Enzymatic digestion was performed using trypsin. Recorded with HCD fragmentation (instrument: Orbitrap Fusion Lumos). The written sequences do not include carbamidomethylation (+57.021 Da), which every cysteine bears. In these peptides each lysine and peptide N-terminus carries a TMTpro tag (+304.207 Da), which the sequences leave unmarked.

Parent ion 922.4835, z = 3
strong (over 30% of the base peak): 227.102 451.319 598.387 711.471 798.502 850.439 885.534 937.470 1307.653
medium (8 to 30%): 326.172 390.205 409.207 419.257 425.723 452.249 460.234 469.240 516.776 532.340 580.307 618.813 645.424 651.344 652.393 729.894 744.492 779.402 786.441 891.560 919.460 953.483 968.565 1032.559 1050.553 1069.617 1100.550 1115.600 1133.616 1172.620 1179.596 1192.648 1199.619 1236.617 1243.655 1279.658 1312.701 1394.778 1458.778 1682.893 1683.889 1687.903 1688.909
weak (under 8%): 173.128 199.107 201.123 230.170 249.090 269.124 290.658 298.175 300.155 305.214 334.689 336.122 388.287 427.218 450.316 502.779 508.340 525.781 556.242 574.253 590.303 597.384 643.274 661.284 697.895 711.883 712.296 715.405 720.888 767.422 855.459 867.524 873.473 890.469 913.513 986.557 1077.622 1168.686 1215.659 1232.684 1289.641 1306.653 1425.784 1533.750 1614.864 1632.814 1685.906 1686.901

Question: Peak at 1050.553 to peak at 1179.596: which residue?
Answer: Measured gap 129.043 versus residue mass 129.043: a match to glutamate (E).

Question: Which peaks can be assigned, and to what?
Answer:
- y1, 451.319
- y2, 598.387
- y3, 711.471
- y4, 798.502
- y5, 885.534
- y6, 1032.559
- y7, 1133.616
- y8, 1232.684
- y10, 1458.778
- y10++, 729.894
- b1, 452.249
- b2, 580.307
- b3, 651.344
- b4, 779.402
- b5, 850.439
- b6, 937.470
- b7, 1050.553
- b8, 1179.596
- b9, 1236.617
- b10, 1307.653
- b12, 1533.750
- b13, 1632.814
- y5-H2O, 867.524
- y6-CH4SO, 968.565
- y7-CH4SO, 1069.617
- y7-H2O, 1115.600
- y8-CH4SO, 1168.686
- y8-NH3, 1215.659
- y10-CH4SO, 1394.778
- y10-CH4SO++, 697.895
- y10-H2O++, 720.888
- b4-CH4SO, 715.405
- b5-CH4SO, 786.441
- b6-CH4SO, 873.473
- b6-H2O, 919.460
- b7-CH4SO, 986.557
- b9-CH4SO, 1172.620
- b10-CH4SO, 1243.655
- b10-H2O, 1289.641
- a10, 1279.658
- int SI-CO, 173.128
- int PE-CO, 199.107
- int SI, 201.123
- int PE, 227.102
- int TM[Oxidation], 249.090
- int IEG, 300.155
- int PEV, 326.172
- int TM[Oxidation]S, 336.122
- int PEVT, 427.218
- int PEVTM[Oxidation], 574.253
- int PEVTM[Oxidation]S, 661.284
- whole tag, 305.214

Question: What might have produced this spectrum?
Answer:
1) M[Oxidation]QAQASIEGAPEVTM[Oxidation]SSLFK [99%]

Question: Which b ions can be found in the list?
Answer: b1, b2, b3, b4, b5, b6, b7, b8, b9, b10, b12 and b13.